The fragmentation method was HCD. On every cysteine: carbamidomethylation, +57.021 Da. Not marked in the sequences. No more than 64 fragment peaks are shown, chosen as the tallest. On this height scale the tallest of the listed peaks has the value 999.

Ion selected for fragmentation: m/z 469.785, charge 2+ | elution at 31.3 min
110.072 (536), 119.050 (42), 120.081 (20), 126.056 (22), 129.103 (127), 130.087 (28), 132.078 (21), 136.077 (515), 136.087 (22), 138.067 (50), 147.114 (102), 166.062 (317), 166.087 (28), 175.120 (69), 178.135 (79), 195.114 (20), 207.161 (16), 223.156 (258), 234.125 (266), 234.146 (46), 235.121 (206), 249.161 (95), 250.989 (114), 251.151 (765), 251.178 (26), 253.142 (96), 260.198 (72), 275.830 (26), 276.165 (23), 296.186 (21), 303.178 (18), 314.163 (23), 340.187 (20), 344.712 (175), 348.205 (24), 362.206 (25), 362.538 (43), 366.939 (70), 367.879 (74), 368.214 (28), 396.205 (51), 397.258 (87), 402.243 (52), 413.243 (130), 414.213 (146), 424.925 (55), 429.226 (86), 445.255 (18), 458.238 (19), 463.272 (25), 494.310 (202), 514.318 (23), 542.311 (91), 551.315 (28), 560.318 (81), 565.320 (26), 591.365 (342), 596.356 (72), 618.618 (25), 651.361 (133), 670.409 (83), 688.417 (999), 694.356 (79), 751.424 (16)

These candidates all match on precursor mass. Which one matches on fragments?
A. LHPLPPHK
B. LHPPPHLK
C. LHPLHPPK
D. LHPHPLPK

Result: B, LHPPPHLK.

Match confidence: very high
Identified fragments:
110.072 → immonium H
129.103 → y1-H2O+
130.087 → y1-NH3+
147.114 → y1+
195.114 → internal PP
223.156 → a2+
235.121 → internal HP
251.151 → b2+
260.198 → y2+
296.186 → y5++
340.187 → b6++
344.712 → y6++
348.205 → b3+
397.258 → y3+
413.243 → y7++
429.226 → internal HPPP
445.255 → b4+
494.310 → y4+
514.318 → a5+
542.311 → b5+
591.365 → y5+
688.417 → y6+